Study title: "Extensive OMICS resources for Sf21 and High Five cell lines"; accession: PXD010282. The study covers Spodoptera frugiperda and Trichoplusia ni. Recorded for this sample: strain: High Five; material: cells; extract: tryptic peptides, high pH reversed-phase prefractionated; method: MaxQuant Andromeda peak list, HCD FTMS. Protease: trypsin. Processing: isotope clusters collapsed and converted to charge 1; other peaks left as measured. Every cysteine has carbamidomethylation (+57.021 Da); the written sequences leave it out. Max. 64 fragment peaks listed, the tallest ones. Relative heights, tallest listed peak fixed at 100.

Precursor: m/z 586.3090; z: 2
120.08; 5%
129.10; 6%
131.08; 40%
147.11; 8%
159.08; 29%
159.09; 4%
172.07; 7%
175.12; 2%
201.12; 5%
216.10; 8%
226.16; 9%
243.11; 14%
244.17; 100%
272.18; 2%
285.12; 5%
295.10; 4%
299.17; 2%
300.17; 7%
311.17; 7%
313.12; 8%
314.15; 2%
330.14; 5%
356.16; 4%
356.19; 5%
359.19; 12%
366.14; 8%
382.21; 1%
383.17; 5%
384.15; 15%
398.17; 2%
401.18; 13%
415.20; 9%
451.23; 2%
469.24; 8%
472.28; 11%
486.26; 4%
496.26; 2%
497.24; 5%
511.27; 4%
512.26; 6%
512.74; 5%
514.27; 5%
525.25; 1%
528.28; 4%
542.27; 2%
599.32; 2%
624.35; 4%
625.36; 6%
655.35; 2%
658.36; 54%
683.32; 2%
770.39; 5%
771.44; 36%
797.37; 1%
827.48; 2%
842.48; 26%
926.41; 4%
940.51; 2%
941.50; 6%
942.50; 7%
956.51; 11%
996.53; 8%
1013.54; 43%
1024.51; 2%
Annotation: 129.10 y1-H2O, 131.08 a2, 147.11 y1, 159.08 b2, 159.09 immonium W, 172.07 internal GN, 216.10 b3, 226.16 y2-H2O, 243.11 internal AGN, 244.17 y2, 272.18 internal IW-CO, 299.17 internal NAI, 300.17 internal IW, 313.12 b4-NH3, 314.15 internal AGNA, 330.14 b4, 356.19 internal GNAI, 359.19 y3, 383.17 b5-H2O, 384.15 b5-NH3, 401.18 b5, 415.20 internal WLD, 472.28 y4, 486.26 a6, 514.27 b6, 528.28 internal IWLD, 658.36 y5, 771.44 y6, 842.48 y7, 956.51 y8, 1013.54 y9
Top hit: SAGNAIWLDPK
How sure: 99%
Modified residues: none; Formula: C53H82N14O16; Theoretical neutral mass: 1170.6033 Da; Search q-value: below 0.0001; Protein match: Tyrosine--tRNA ligase (LOC113492031, A0A7E5VA03); Precursor neutral mass: 1170.603 Da